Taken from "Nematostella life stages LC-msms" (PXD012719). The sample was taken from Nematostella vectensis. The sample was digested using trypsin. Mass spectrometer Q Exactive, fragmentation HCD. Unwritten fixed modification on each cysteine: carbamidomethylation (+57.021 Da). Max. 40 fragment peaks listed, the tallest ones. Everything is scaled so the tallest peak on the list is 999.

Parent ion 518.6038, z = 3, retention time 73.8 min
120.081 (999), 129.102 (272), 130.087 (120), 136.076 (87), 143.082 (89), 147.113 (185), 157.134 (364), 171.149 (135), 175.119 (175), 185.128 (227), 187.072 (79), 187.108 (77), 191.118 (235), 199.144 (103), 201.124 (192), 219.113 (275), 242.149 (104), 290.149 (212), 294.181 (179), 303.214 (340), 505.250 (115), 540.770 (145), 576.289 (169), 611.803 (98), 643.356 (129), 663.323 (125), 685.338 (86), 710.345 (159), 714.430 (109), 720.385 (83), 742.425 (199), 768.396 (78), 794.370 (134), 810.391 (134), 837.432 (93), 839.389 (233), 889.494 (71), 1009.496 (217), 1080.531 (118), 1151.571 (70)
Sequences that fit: {"LAFAAAGIEYEDKR": "99%"}
Modified residues: none; Elemental formula: C70H108N18O22; Calculated mass: 1552.7886 Da; Explained intensity: 64%; Backbone bonds with an ion: 9 of 13; Neutral mass: 1552.790 Da
Peak annotations:
- 120.08: imm F
- 136.08: imm Y
- 143.08: internal-AA
- 157.13: a2
- 175.12: y1
- 185.13: b2
- 191.12: internal-AF-CO
- 219.11: internal-AF
- 242.15: internal-AGI
- 290.15: internal-AFA
- 303.21: y2
- 505.25: y8(2+)
- 540.77: y9(2+)
- 576.29: y10(2+)
- 611.80: y11(2+)
- 685.34: y12(2+)
- 710.35: y5
- 839.39: y6
- 1009.50: y8
- 1080.53: y9
- 1151.57: y10